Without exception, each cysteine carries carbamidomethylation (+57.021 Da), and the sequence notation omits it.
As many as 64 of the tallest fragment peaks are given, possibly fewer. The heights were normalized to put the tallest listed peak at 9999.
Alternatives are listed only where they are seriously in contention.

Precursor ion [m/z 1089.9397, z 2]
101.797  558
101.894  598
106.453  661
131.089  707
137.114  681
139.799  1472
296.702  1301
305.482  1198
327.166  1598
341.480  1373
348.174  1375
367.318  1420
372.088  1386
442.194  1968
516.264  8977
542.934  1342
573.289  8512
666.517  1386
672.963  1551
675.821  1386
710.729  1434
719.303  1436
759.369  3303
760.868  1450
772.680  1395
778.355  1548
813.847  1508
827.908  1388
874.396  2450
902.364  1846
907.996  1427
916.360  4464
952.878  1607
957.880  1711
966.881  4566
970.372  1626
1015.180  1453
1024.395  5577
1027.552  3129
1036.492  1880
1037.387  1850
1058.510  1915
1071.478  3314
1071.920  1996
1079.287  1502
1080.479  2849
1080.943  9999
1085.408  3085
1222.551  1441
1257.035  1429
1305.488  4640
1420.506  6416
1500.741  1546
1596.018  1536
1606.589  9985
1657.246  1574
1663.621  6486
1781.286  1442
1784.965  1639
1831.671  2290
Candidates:
* VHDAESSDEDGYDWGPATDL - fairly confident
Formula: C92H127N23O39 | Calculated mass: 2177.8662 Da | Precursor error: -0.6 ppm | Backbone bonds with an ion: 9 of 19 | Precursor neutral mass: 2177.865 Da | Residues the ladder does not order: V1-E9, G11-Y12, P16-A17
Labelled peaks: 1080.943 [parent-H2O++]; 1606.589 [b14]; 516.264 [y5]; 573.289 [y6]; 1663.621 [b15]; 1420.506 [b13]; 1024.395 [b19++]; 1305.488 [b12]; 966.881 [b18++]; 916.360 [b17++]; 759.369 [y7]; 1085.408 [b10]; 874.396 [y8]; 957.880 [b18-H2O++]; 970.372 [b9]; 327.166 [internal-GPAT]; 348.174 [y3]

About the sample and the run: Experimental condition: run type: standard. Precursor fragmentation: HCD. The sample consists of synthetic peptides.